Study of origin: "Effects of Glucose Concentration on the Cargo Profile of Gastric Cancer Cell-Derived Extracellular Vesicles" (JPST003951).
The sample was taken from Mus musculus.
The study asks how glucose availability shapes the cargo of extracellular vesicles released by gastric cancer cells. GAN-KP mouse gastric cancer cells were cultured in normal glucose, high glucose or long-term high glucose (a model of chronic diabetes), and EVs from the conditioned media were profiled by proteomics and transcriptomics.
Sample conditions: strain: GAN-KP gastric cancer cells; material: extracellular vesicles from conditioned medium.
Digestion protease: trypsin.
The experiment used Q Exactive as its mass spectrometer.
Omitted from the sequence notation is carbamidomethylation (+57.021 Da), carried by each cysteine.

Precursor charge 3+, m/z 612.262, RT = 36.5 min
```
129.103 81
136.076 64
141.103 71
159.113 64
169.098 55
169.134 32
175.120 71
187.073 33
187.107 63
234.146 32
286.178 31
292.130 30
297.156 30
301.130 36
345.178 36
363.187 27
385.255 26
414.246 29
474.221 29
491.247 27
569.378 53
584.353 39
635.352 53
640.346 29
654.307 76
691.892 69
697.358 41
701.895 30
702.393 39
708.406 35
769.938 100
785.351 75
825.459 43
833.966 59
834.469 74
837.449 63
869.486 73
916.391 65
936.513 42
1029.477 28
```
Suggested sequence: ADGESCSVLMMYQESK
Match confidence: 99%
PTMs: only the fixed ones; Chemical formula: C74H119N19O29S3; Calculated mass: 1833.7583 Da; Bond coverage: 8 of 15; Source protein: Antithrombin-III (SERPINC1, P41361); Taxon: Bos taurus
Fragment matches: [(234.146, "y2+"), (363.187, "y3+"), (491.247, "y4+"), (654.307, "y5+"), (785.351, "y6+"), (916.391, "y7+"), (1029.477, "y8+"), (187.073, "b2+"), (129.103, "y1-H2O+"), (345.178, "y3-H2O+"), (474.221, "y4-NH3+"), (136.076, "imm. Y")]